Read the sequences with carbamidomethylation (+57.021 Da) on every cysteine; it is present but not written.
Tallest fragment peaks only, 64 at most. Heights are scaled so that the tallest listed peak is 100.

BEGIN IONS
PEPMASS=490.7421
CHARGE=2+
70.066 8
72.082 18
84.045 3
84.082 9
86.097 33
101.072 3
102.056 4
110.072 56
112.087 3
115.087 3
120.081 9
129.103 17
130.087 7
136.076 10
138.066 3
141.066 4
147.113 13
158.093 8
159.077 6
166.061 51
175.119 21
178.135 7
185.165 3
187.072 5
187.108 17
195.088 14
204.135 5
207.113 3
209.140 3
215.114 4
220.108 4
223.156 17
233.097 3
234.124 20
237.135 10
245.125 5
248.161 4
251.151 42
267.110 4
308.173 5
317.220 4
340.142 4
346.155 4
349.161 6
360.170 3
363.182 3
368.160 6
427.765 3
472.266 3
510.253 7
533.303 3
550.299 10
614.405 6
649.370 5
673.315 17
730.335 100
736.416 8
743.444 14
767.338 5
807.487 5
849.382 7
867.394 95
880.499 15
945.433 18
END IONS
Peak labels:
ion	m/z
y6+	730.335
y7+	867.394
H immonium	110.072
b2+	251.151
L/I immonium	86.097
y1+	175.119
y5+	673.315
a2+	223.156
int. HG	195.088
Y immonium	136.076
F immonium	120.081
y1-NH3+	158.093
y4+	510.253
int. GYF	368.160
b3+	308.173
y3-NH3+	346.155
y2-NH3+	215.114
R-NH3 immonium	112.087
y3+	363.182
Sequences that fit:
#1 IHGYFMGR (confidence 99%)
Modified residues: none | Error: -0.2 ppm | Share of listed intensity explained: 56% | Order not shown by the fragments: M6-G7

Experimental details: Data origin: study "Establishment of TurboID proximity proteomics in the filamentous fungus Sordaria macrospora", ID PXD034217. The analysed material came from Sordaria macrospora. Recorded for this sample: material: mycelium; medium: Sordaria Westergaard's medium with 50 nM biotin and 40 mg/L arginine; time: 4 days growth; treatment: biotin boost 10 µM, 30 min; extract: biotin affinity purification (Strep-Tactin). The peptides result from digestion with trypsin. The data come from Q Exactive HF. Processing: isotope clusters collapsed and converted to charge 1; other peaks left as measured.